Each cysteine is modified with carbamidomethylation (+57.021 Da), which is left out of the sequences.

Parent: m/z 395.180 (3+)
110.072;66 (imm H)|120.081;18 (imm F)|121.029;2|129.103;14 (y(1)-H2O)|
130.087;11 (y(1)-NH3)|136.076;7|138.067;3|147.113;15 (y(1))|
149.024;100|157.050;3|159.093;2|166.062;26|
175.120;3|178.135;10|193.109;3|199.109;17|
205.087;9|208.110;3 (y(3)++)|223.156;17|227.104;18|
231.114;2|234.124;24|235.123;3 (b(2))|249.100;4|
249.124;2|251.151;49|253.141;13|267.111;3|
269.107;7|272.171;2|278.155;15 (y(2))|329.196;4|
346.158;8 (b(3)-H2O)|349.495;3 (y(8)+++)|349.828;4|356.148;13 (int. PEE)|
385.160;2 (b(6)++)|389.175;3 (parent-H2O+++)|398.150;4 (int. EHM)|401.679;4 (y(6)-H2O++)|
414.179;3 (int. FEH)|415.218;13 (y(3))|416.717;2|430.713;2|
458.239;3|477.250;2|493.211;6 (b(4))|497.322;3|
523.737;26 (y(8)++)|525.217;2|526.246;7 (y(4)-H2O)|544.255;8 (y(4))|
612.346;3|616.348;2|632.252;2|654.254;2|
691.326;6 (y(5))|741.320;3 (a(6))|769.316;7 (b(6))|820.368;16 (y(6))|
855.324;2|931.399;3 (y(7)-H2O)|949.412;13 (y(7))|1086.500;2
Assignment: HPEEFEHMK
Reliability: almost certain
PTMs: none; Monoisotopic mass: 1182.5128 Da; Matched intensity: 45%; Backbone bonds with an ion: 8 of 8; Species: Homo sapiens; Neutral mass: 1182.518 Da; Residues whose order the peaks leave open: none

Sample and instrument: The sample originates from Homo sapiens. Ions fragmented via HCD.